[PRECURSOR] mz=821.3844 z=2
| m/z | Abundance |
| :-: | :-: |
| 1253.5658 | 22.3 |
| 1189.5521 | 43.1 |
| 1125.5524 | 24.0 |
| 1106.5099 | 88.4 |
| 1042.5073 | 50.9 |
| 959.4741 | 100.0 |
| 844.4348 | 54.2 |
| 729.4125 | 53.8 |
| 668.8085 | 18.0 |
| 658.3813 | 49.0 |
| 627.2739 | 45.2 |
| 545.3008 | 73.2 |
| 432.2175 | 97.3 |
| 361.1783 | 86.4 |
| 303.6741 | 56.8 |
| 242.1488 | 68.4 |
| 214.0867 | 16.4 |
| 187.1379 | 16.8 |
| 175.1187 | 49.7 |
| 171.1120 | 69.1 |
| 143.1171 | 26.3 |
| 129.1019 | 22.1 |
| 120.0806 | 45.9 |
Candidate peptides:
1. AVAFM[+15.9949]M[+15.9949]DDALLAGER (prob. 0.99)
Chemical formula: C69H112N18O24S2 | Monoisotopic mass: 1640.7538 Da | Error: +0.3 ppm | Explained intensity: 76% | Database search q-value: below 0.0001 | Neutral mass: 1640.754 Da | Order not shown by the fragments: A1-V2, D7-A9, G13-E14
Peak labels: y1 = 175.1187 | y3 = 361.1783 | y4 = 432.2175 | y5 = 545.3008 | y6 = 658.3813 | y9 = 959.4741 | y10 = 1106.5099 | y11^2+ = 627.2739 | b2 = 171.1120 | b3 = 242.1488 | y10-CH4SO = 1042.5073 | y11-CH4SO = 1189.5521 | a2 = 143.1171 | F immonium = 120.0806

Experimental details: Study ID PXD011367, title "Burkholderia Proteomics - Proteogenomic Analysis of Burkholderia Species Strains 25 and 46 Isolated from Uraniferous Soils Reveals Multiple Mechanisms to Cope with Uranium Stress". Sample source (organism): Burkholderia sp. H5.7(2011). Cell pellets lysed in SDS buffer with freeze-thaw and bead beating; SDS-PAGE lanes cut into four sections, in-gel trypsin digestion; nanoLC C18 60 min gradient, Q Exactive HF data-dependent MS/MS; three technical replicates. The sample: strain: SRS-46; genome: SAMN08567954; material: cells; treatment: untreated (no uranium); dose: 0 µM uranium; time: 1 day; medium: 4 M medium with 0.04% yeast extract. Proteins were digested with trypsin.